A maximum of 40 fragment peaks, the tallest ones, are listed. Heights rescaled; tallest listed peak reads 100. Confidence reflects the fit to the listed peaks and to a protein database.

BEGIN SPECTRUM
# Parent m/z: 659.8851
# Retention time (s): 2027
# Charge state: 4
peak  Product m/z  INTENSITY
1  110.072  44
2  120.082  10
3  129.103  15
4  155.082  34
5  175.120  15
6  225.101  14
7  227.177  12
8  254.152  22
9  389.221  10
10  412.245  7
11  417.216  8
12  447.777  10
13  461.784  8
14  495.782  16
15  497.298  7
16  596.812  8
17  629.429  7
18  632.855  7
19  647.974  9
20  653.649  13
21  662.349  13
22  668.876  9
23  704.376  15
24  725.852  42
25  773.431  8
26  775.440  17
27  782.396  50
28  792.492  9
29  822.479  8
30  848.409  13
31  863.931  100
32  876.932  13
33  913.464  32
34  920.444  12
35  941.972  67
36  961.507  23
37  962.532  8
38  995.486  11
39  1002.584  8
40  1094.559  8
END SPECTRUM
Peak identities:
mz,ion
704.38,y6
129.10,y1-H2O
120.08,b2-NH3++
461.78,b9++
822.48,y16++
1002.58,y9
632.86,b13++
497.30,b10++
412.25,b8++
Proposed sequence: RVAKPGDVVAVGDAVTVAVKDIDLTK
How sure: about even
Neutral mass: 2635.511 Da

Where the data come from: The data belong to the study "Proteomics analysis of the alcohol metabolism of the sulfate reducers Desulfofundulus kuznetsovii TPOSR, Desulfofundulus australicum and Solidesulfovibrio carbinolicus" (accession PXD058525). Sample conditions: material: cells; genotype: wild type; treatment: electron donor: ethanol; dose: 20 mM; medium: sulfate basal medium with cobalt and vitamin B12; time: mid-exponential phase. The proteins were cleaved with trypsin. Spectra were recorded on Orbitrap Exploris 480 using HCD fragmentation.